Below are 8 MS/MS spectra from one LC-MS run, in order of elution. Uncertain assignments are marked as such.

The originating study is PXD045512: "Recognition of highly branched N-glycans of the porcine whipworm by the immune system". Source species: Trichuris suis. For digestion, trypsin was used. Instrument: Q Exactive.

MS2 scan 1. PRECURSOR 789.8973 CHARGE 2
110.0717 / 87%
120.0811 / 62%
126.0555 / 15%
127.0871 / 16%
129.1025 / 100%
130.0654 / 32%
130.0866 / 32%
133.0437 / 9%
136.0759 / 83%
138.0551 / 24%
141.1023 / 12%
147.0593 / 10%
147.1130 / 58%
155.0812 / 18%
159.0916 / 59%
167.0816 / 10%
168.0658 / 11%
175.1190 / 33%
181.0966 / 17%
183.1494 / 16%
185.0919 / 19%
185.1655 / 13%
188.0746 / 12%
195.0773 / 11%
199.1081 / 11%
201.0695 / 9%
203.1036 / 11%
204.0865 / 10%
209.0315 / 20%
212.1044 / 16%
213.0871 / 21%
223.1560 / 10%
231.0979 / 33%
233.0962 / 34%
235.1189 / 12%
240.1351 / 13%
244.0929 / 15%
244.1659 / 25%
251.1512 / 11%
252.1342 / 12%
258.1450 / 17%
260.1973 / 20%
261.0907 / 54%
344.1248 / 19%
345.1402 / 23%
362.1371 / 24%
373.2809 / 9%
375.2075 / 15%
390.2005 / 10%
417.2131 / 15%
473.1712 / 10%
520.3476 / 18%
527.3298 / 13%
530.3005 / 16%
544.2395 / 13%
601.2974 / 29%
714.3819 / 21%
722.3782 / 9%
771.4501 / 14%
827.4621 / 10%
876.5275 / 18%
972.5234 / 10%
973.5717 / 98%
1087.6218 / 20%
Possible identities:
  METENPSPTAFILK isolated at M+1	high, 99%
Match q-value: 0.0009
Interpreted peaks:
110.0717 / 87% <?>
120.0811 / 62% <imm. F>
126.0555 / 15% <?>
127.0871 / 16% <?>
129.1025 / 100% <y1-H2O>
130.0654 / 32% <?>
130.0866 / 32% <y1-NH3>
133.0437 / 9% <?>
136.0759 / 83% <?>
138.0551 / 24% <?>
141.1023 / 12% <?>
147.0593 / 10% <?>
147.1130 / 58% <y1>
155.0812 / 18% <?>
159.0916 / 59% <?>
167.0816 / 10% <?>
168.0658 / 11% <?>
175.1190 / 33% <?>
181.0966 / 17% <?>
183.1494 / 16% <?>
185.0919 / 19% <?>
185.1655 / 13% <?>
188.0746 / 12% <?>
195.0773 / 11% <?>
199.1081 / 11% <?>
201.0695 / 9% <?>
203.1036 / 11% <?>
204.0865 / 10% <?>
209.0315 / 20% <?>
212.1044 / 16% <?>
213.0871 / 21% <?>
223.1560 / 10% <?>
231.0979 / 33% <?>
233.0962 / 34% <a2>
235.1189 / 12% <?>
240.1351 / 13% <?>
244.0929 / 15% <?>
244.1659 / 25% <?>
251.1512 / 11% <?>
252.1342 / 12% <?>
258.1450 / 17% <?>
260.1973 / 20% <y2>
261.0907 / 54% <b2>
344.1248 / 19% <b3-H2O>
345.1402 / 23% <TEN internal>
362.1371 / 24% <b3>
373.2809 / 9% <y3>
375.2075 / 15% <?>
390.2005 / 10% <?>
417.2131 / 15% <PTAF internal>
473.1712 / 10% <b4-H2O>
520.3476 / 18% <y4>
527.3298 / 13% <?>
530.3005 / 16% <PTAFI internal>
544.2395 / 13% <?>
601.2974 / 29% <PSPTAF internal>
714.3819 / 21% <?>
722.3782 / 9% <?>
771.4501 / 14% <?>
827.4621 / 10% <?>
876.5275 / 18% <y8>
972.5234 / 10% <?>
973.5717 / 98% <y9>
1087.6218 / 20% <y10>

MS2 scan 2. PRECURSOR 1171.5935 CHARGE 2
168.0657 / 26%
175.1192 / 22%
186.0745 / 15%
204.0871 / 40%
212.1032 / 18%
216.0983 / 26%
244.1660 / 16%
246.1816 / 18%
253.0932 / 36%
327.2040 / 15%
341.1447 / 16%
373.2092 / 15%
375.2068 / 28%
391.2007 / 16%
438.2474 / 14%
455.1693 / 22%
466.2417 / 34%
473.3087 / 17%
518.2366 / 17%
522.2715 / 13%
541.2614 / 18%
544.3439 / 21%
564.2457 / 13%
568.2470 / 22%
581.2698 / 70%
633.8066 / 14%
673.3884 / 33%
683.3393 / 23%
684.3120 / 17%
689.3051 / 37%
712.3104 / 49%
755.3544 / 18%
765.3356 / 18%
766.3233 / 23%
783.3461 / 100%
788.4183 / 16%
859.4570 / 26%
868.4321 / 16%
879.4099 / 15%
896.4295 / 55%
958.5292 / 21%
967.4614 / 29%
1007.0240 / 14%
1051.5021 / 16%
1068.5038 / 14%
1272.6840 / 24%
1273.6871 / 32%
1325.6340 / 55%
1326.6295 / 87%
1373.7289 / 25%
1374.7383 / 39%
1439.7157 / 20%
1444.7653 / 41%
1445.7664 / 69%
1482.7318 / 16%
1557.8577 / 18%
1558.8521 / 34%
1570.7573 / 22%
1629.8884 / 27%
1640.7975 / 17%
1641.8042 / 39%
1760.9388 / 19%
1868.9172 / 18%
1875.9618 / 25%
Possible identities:
  ASTNVN[+0.9840]IAMLPFTYKPGMNDR isolated at M+1	very low, 35%
  ASTNVNIAMLPFTYKPGMNDR isolated at M+2	very low, 15%
  ASTN[+0.9840]VNIAMLPFTYKPGMNDR isolated at M+1	very low, 10%
The 1 Da shift has two readings: isotope or deamidation.
Interpreted peaks (top candidate):
168.0657 / 26% <?>
175.1192 / 22% <y1>
186.0745 / 15% <?>
204.0871 / 40% <?>
212.1032 / 18% <?>
216.0983 / 26% <?>
244.1660 / 16% <?>
246.1816 / 18% <?>
253.0932 / 36% <?>
327.2040 / 15% <?>
341.1447 / 16% <?>
373.2092 / 15% <?>
375.2068 / 28% <?>
391.2007 / 16% <?>
438.2474 / 14% <?>
455.1693 / 22% <?>
466.2417 / 34% <?>
473.3087 / 17% <?>
518.2366 / 17% <?>
522.2715 / 13% <?>
541.2614 / 18% <?>
544.3439 / 21% <?>
564.2457 / 13% <?>
568.2470 / 22% <?>
581.2698 / 70% <?>
633.8066 / 14% <?>
673.3884 / 33% <?>
683.3393 / 23% <b7-H2O>
684.3120 / 17% <?>
689.3051 / 37% <y6>
712.3104 / 49% <?>
755.3544 / 18% <b8-NH3>
765.3356 / 18% <?>
766.3233 / 23% <?>
783.3461 / 100% <?>
788.4183 / 16% <?>
859.4570 / 26% <?>
868.4321 / 16% <y15-H2O++>
879.4099 / 15% <?>
896.4295 / 55% <?>
958.5292 / 21% <?>
967.4614 / 29% <?>
1007.0240 / 14% <?>
1051.5021 / 16% <?>
1068.5038 / 14% <?>
1272.6840 / 24% <?>
1273.6871 / 32% <?>
1325.6340 / 55% <y11>
1326.6295 / 87% <y11 M+1>
1373.7289 / 25% <?>
1374.7383 / 39% <?>
1439.7157 / 20% <?>
1444.7653 / 41% <?>
1445.7664 / 69% <?>
1482.7318 / 16% <?>
1557.8577 / 18% <?>
1558.8521 / 34% <?>
1570.7573 / 22% <?>
1629.8884 / 27% <?>
1640.7975 / 17% <y14>
1641.8042 / 39% <y14 M+1>
1760.9388 / 19% <?>
1868.9172 / 18% <y16>
1875.9618 / 25% <?>

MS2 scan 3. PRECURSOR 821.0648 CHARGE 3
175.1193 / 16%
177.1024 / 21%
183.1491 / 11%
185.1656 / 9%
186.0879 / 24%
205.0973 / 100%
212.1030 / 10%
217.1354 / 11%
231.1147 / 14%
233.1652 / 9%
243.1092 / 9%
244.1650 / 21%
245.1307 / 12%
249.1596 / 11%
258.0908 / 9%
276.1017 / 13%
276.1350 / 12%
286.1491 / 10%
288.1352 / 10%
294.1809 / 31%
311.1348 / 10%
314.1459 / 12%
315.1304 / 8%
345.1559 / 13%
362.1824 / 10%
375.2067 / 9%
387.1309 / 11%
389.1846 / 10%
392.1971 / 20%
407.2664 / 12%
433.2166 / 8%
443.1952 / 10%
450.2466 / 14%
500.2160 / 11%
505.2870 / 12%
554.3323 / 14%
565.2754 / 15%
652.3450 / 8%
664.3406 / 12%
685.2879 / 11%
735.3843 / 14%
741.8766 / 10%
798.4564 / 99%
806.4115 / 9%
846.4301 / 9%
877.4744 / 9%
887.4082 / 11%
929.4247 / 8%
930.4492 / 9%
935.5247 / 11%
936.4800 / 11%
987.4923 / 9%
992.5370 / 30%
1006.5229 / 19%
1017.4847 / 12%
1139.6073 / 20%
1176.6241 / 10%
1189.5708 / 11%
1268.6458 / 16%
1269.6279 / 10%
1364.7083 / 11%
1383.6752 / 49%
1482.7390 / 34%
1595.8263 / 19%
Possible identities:
  FGAGGAEGSMLVDEFGHPFFLFK isolated at M+1	high, 99%
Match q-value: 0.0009
Interpreted peaks:
175.1193 / 16% <?>
177.1024 / 21% <a2>
183.1491 / 11% <?>
185.1656 / 9% <?>
186.0879 / 24% <GAG internal>
205.0973 / 100% <b2>
212.1030 / 10% <?>
217.1354 / 11% <ML-CO internal>
231.1147 / 14% <?>
233.1652 / 9% <?>
243.1092 / 9% <GAGG internal>
244.1650 / 21% <?>
245.1307 / 12% <ML internal>
249.1596 / 11% <?>
258.0908 / 9% <GSM-H2O internal>
276.1017 / 13% <GSM internal>
276.1350 / 12% <b3>
286.1491 / 10% <?>
288.1352 / 10% <?>
294.1809 / 31% <y2>
311.1348 / 10% <?>
314.1459 / 12% <?>
315.1304 / 8% <GGAE internal>
345.1559 / 13% <?>
362.1824 / 10% <?>
375.2067 / 9% <?>
387.1309 / 11% <?>
389.1846 / 10% <GSML internal>
392.1971 / 20% <PFF internal>
407.2664 / 12% <y3>
433.2166 / 8% <?>
443.1952 / 10% <?>
450.2466 / 14% <?>
500.2160 / 11% <?>
505.2870 / 12% <?>
554.3323 / 14% <y4>
565.2754 / 15% <?>
652.3450 / 8% <?>
664.3406 / 12% <?>
685.2879 / 11% <?>
735.3843 / 14% <?>
741.8766 / 10% <y12++>
798.4564 / 99% <y6>
806.4115 / 9% <?>
846.4301 / 9% <?>
877.4744 / 9% <?>
887.4082 / 11% <?>
929.4247 / 8% <?>
930.4492 / 9% <?>
935.5247 / 11% <?>
936.4800 / 11% <?>
987.4923 / 9% <?>
992.5370 / 30% <y8>
1006.5229 / 19% <?>
1017.4847 / 12% <?>
1139.6073 / 20% <y9>
1176.6241 / 10% <?>
1189.5708 / 11% <?>
1268.6458 / 16% <y10>
1269.6279 / 10% <?>
1364.7083 / 11% <?>
1383.6752 / 49% <y11>
1482.7390 / 34% <y12>
1595.8263 / 19% <y13>

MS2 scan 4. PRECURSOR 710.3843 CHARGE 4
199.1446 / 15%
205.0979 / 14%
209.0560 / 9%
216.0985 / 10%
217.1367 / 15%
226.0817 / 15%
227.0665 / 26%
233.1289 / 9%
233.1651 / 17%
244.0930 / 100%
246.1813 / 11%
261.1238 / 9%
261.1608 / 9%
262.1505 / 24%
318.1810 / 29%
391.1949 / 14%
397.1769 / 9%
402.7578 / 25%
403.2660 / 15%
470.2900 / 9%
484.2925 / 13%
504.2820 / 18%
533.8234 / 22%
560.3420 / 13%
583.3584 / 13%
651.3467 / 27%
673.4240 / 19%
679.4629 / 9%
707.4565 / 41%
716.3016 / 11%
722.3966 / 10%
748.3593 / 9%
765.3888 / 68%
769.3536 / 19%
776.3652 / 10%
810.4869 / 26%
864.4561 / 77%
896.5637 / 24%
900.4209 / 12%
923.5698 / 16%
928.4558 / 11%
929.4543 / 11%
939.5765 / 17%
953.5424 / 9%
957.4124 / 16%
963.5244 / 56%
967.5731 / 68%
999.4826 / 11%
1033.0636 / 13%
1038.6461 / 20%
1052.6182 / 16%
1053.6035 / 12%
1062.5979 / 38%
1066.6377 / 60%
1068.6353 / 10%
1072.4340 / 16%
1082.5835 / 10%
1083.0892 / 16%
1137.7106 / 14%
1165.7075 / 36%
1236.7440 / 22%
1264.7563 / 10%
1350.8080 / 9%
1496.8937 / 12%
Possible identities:
  DQLGFIVTDSHQFIALELHINSLVK isolated at M+1	high, 98%
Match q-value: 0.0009
Interpreted peaks:
199.1446 / 15% <?>
205.0979 / 14% <?>
209.0560 / 9% <?>
216.0985 / 10% <a2>
217.1367 / 15% <?>
226.0817 / 15% <b2-H2O>
227.0665 / 26% <b2-NH3>
233.1289 / 9% <?>
233.1651 / 17% <?>
244.0930 / 100% <b2>
246.1813 / 11% <y2>
261.1238 / 9% <?>
261.1608 / 9% <?>
262.1505 / 24% <?>
318.1810 / 29% <LGF internal>
391.1949 / 14% <?>
397.1769 / 9% <b4-NH3>
402.7578 / 25% <?>
403.2660 / 15% <?>
470.2900 / 9% <?>
484.2925 / 13% <?>
504.2820 / 18% <?>
533.8234 / 22% <?>
560.3420 / 13% <y5>
583.3584 / 13% <y10++>
651.3467 / 27% <?>
673.4240 / 19% <y6>
679.4629 / 9% <?>
707.4565 / 41% <?>
716.3016 / 11% <?>
722.3966 / 10% <?>
748.3593 / 9% <?>
765.3888 / 68% <?>
769.3536 / 19% <?>
776.3652 / 10% <?>
810.4869 / 26% <y7>
864.4561 / 77% <?>
896.5637 / 24% <?>
900.4209 / 12% <?>
923.5698 / 16% <y8>
928.4558 / 11% <?>
929.4543 / 11% <?>
939.5765 / 17% <?>
953.5424 / 9% <?>
957.4124 / 16% <?>
963.5244 / 56% <?>
967.5731 / 68% <?>
999.4826 / 11% <?>
1033.0636 / 13% <y18++>
1038.6461 / 20% <?>
1052.6182 / 16% <y9>
1053.6035 / 12% <?>
1062.5979 / 38% <?>
1066.6377 / 60% <?>
1068.6353 / 10% <?>
1072.4340 / 16% <?>
1082.5835 / 10% <y19++>
1083.0892 / 16% <y19++ M+1>
1137.7106 / 14% <?>
1165.7075 / 36% <y10>
1236.7440 / 22% <y11>
1264.7563 / 10% <?>
1350.8080 / 9% <?>
1496.8937 / 12% <y13>

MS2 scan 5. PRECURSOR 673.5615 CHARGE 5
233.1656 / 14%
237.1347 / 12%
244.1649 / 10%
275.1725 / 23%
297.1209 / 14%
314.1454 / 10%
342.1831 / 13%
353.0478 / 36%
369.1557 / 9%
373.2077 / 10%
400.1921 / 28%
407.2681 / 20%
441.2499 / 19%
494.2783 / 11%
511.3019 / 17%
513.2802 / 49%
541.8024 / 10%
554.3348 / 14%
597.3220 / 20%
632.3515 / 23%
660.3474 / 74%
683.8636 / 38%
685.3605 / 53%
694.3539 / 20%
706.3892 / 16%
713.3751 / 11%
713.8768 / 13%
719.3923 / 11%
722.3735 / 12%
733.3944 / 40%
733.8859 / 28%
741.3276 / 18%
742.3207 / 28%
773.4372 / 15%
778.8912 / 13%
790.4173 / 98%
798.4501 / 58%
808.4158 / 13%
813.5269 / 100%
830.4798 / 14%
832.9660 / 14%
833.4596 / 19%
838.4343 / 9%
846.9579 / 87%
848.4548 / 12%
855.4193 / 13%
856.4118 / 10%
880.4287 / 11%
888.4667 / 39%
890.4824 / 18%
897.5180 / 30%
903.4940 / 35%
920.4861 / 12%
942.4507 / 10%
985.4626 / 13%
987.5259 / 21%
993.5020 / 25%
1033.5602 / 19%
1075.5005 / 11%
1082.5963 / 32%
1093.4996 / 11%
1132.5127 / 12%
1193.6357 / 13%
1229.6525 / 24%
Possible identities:
  RNELFLDVIEHVNLLMSQQGQVLSSHVAGK isolated at M+2	high, 99%
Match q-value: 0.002
Interpreted peaks:
233.1656 / 14% <?>
237.1347 / 12% <HV internal>
244.1649 / 10% <?>
275.1725 / 23% <y3>
297.1209 / 14% <?>
314.1454 / 10% <QQG internal>
342.1831 / 13% <?>
353.0478 / 36% <?>
369.1557 / 9% <?>
373.2077 / 10% <?>
400.1921 / 28% <b3>
407.2681 / 20% <?>
441.2499 / 19% <?>
494.2783 / 11% <y5-NH3>
511.3019 / 17% <y5>
513.2802 / 49% <b4>
541.8024 / 10% <y11++>
554.3348 / 14% <?>
597.3220 / 20% <y12-NH3++>
632.3515 / 23% <a5>
660.3474 / 74% <b5>
683.8636 / 38% <b11++>
685.3605 / 53% <y7>
694.3539 / 20% <?>
706.3892 / 16% <?>
713.3751 / 11% <y14++>
713.8768 / 13% <y14++ M+1>
719.3923 / 11% <?>
722.3735 / 12% <?>
733.3944 / 40% <b12++>
733.8859 / 28% <?>
741.3276 / 18% <?>
742.3207 / 28% <?>
773.4372 / 15% <b6>
778.8912 / 13% <y15++>
790.4173 / 98% <b13++>
798.4501 / 58% <y8>
808.4158 / 13% <?>
813.5269 / 100% <?>
830.4798 / 14% <?>
832.9660 / 14% <?>
833.4596 / 19% <?>
838.4343 / 9% <b14-NH3++>
846.9579 / 87% <b14++>
848.4548 / 12% <?>
855.4193 / 13% <?>
856.4118 / 10% <?>
880.4287 / 11% <?>
888.4667 / 39% <b7>
890.4824 / 18% <?>
897.5180 / 30% <y9>
903.4940 / 35% <b15++>
920.4861 / 12% <?>
942.4507 / 10% <?>
985.4626 / 13% <?>
987.5259 / 21% <b8>
993.5020 / 25% <?>
1033.5602 / 19% <?>
1075.5005 / 11% <?>
1082.5963 / 32% <y11>
1093.4996 / 11% <?>
1132.5127 / 12% <?>
1193.6357 / 13% <y12-NH3>
1229.6525 / 24% <b10>

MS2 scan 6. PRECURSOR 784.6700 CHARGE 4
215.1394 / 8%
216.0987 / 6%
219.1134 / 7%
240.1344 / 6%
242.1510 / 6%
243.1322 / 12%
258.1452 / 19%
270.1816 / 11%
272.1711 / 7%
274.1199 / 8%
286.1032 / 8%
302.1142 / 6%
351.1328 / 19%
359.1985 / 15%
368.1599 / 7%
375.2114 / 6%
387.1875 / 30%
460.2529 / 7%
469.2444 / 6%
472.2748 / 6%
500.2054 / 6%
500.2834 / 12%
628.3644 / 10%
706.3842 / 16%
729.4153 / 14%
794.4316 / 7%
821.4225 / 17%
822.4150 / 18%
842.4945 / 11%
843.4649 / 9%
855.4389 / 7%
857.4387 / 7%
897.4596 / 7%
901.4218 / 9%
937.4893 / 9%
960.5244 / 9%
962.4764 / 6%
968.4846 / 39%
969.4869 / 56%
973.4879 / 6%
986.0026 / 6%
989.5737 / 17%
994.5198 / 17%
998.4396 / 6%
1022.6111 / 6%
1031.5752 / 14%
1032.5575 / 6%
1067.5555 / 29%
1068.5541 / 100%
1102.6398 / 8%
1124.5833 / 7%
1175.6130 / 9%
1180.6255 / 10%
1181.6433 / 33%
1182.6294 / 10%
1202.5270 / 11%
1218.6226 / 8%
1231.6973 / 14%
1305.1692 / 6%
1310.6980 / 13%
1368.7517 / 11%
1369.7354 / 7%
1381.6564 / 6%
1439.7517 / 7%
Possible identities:
  VLGASVTASTLFNGMVFAHSIATELNKVEK isolated at M+1	low, 60%
  VLGASVTASTLFN[+0.9840]GMVFAHSIATELNKVEK	very low, 30%
The 1 Da shift has two readings: isotope or deamidation.
Interpreted peaks (top candidate):
215.1394 / 8% <?>
216.0987 / 6% <?>
219.1134 / 7% <?>
240.1344 / 6% <?>
242.1510 / 6% <?>
243.1322 / 12% <?>
258.1452 / 19% <y2-H2O>
270.1816 / 11% <b3>
272.1711 / 7% <?>
274.1199 / 8% <?>
286.1032 / 8% <?>
302.1142 / 6% <?>
351.1328 / 19% <?>
359.1985 / 15% <?>
368.1599 / 7% <?>
375.2114 / 6% <?>
387.1875 / 30% <?>
460.2529 / 7% <?>
469.2444 / 6% <?>
472.2748 / 6% <?>
500.2054 / 6% <?>
500.2834 / 12% <?>
628.3644 / 10% <b7>
706.3842 / 16% <?>
729.4153 / 14% <?>
794.4316 / 7% <?>
821.4225 / 17% <?>
822.4150 / 18% <?>
842.4945 / 11% <?>
843.4649 / 9% <y15++>
855.4389 / 7% <?>
857.4387 / 7% <?>
897.4596 / 7% <?>
901.4218 / 9% <?>
937.4893 / 9% <y17++>
960.5244 / 9% <y8>
962.4764 / 6% <?>
968.4846 / 39% <?>
969.4869 / 56% <?>
973.4879 / 6% <?>
986.0026 / 6% <y18-NH3++>
989.5737 / 17% <?>
994.5198 / 17% <y18++>
998.4396 / 6% <?>
1022.6111 / 6% <?>
1031.5752 / 14% <y9>
1032.5575 / 6% <?>
1067.5555 / 29% <?>
1068.5541 / 100% <?>
1102.6398 / 8% <?>
1124.5833 / 7% <y20++>
1175.6130 / 9% <?>
1180.6255 / 10% <?>
1181.6433 / 33% <?>
1182.6294 / 10% <?>
1202.5270 / 11% <?>
1218.6226 / 8% <y22++>
1231.6973 / 14% <y11>
1305.1692 / 6% <?>
1310.6980 / 13% <?>
1368.7517 / 11% <y12>
1369.7354 / 7% <?>
1381.6564 / 6% <?>
1439.7517 / 7% <?>

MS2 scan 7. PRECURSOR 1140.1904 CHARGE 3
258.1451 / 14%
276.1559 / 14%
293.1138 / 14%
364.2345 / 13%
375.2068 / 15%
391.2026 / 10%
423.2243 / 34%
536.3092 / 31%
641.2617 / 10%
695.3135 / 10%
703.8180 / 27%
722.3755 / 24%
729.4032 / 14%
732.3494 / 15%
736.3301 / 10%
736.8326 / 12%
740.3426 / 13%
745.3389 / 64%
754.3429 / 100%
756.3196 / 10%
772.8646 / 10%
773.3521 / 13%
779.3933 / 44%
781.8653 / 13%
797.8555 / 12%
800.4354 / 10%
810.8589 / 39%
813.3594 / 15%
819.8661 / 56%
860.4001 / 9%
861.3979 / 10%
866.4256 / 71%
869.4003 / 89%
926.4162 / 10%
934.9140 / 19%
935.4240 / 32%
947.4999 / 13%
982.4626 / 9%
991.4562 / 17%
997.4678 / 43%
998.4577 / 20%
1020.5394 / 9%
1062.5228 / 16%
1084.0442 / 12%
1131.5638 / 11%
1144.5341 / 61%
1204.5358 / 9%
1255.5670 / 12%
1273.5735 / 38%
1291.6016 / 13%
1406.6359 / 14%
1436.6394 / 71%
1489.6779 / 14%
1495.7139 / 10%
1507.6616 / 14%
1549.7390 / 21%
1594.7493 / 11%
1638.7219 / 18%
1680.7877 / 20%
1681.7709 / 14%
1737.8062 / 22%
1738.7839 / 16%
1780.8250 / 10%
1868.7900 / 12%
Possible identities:
  LIHLHDAFDNDDTMVMIYEFMSGGELFEK isolated at M+1	high, 99%
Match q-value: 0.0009
Interpreted peaks:
258.1451 / 14% <y2-H2O>
276.1559 / 14% <y2>
293.1138 / 14% <YE internal>
364.2345 / 13% <b3>
375.2068 / 15% <?>
391.2026 / 10% <?>
423.2243 / 34% <y3>
536.3092 / 31% <y4>
641.2617 / 10% <?>
695.3135 / 10% <b12-NH3++>
703.8180 / 27% <b12++>
722.3755 / 24% <y6>
729.4032 / 14% <b6>
732.3494 / 15% <?>
736.3301 / 10% <?>
736.8326 / 12% <?>
740.3426 / 13% <?>
745.3389 / 64% <b13-H2O++>
754.3429 / 100% <b13++>
756.3196 / 10% <?>
772.8646 / 10% <?>
773.3521 / 13% <?>
779.3933 / 44% <y7>
781.8653 / 13% <?>
797.8555 / 12% <?>
800.4354 / 10% <b7>
810.8589 / 39% <b14-H2O++>
813.3594 / 15% <?>
819.8661 / 56% <b14++>
860.4001 / 9% <b15-H2O++>
861.3979 / 10% <?>
866.4256 / 71% <y8>
869.4003 / 89% <b15++>
926.4162 / 10% <b16-NH3++>
934.9140 / 19% <b16++>
935.4240 / 32% <b16++ M+1>
947.4999 / 13% <b8>
982.4626 / 9% <b17-H2O++>
991.4562 / 17% <b17++>
997.4678 / 43% <y9>
998.4577 / 20% <?>
1020.5394 / 9% <?>
1062.5228 / 16% <b9>
1084.0442 / 12% <?>
1131.5638 / 11% <?>
1144.5341 / 61% <y10>
1204.5358 / 9% <?>
1255.5670 / 12% <y11-H2O>
1273.5735 / 38% <y11>
1291.6016 / 13% <b11>
1406.6359 / 14% <b12>
1436.6394 / 71% <y12>
1489.6779 / 14% <b13-H2O>
1495.7139 / 10% <?>
1507.6616 / 14% <b13>
1549.7390 / 21% <y13>
1594.7493 / 11% <?>
1638.7219 / 18% <b14>
1680.7877 / 20% <y14>
1681.7709 / 14% <?>
1737.8062 / 22% <b15>
1738.7839 / 16% <?>
1780.8250 / 10% <?>
1868.7900 / 12% <?>

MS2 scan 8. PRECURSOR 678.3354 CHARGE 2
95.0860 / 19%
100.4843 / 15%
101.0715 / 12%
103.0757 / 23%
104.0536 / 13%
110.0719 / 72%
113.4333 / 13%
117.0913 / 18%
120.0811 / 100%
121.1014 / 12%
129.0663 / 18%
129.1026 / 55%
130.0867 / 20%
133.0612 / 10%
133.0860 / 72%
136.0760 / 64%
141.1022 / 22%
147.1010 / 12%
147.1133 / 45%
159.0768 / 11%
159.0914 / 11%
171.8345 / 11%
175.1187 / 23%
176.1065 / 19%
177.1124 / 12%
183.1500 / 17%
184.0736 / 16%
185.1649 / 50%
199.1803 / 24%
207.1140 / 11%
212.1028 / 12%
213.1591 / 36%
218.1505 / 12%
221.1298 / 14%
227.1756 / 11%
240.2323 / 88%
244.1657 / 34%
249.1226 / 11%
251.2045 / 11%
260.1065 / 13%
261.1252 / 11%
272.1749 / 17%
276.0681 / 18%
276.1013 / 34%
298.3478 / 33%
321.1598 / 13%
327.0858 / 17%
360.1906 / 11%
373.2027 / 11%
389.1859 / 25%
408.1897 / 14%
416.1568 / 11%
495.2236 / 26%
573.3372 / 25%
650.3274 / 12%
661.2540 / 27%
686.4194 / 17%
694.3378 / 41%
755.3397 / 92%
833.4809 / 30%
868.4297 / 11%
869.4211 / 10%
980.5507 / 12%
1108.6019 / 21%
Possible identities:
  VLM[+15.9949]QLPYSSC[+71.0371]K	medium, 75%
Interpreted peaks:
95.0860 / 19% <?>
100.4843 / 15% <?>
101.0715 / 12% <imm. Q>
103.0757 / 23% <?>
104.0536 / 13% <imm. M>
110.0719 / 72% <?>
113.4333 / 13% <?>
117.0913 / 18% <?>
120.0811 / 100% <?>
121.1014 / 12% <?>
129.0663 / 18% <?>
129.1026 / 55% <y1-H2O>
130.0867 / 20% <y1-NH3>
133.0612 / 10% <?>
133.0860 / 72% <?>
136.0760 / 64% <imm. Y>
141.1022 / 22% <?>
147.1010 / 12% <?>
147.1133 / 45% <y1>
159.0768 / 11% <?>
159.0914 / 11% <?>
171.8345 / 11% <?>
175.1187 / 23% <?>
176.1065 / 19% <?>
177.1124 / 12% <?>
183.1500 / 17% <?>
184.0736 / 16% <?>
185.1649 / 50% <a2>
199.1803 / 24% <?>
207.1140 / 11% <?>
212.1028 / 12% <?>
213.1591 / 36% <b2>
218.1505 / 12% <?>
221.1298 / 14% <?>
227.1756 / 11% <?>
240.2323 / 88% <?>
244.1657 / 34% <?>
249.1226 / 11% <?>
251.2045 / 11% <?>
260.1065 / 13% <?>
261.1252 / 11% <?>
272.1749 / 17% <?>
276.0681 / 18% <?>
276.1013 / 34% <?>
298.3478 / 33% <?>
321.1598 / 13% <y2>
327.0858 / 17% <?>
360.1906 / 11% <b3>
373.2027 / 11% <?>
389.1859 / 25% <LM[+15.9949]Q internal>
408.1897 / 14% <y3>
416.1568 / 11% <?>
495.2236 / 26% <y4>
573.3372 / 25% <?>
650.3274 / 12% <?>
661.2540 / 27% <?>
686.4194 / 17% <?>
694.3378 / 41% <?>
755.3397 / 92% <y6>
833.4809 / 30% <?>
868.4297 / 11% <y7>
869.4211 / 10% <?>
980.5507 / 12% <?>
1108.6019 / 21% <?>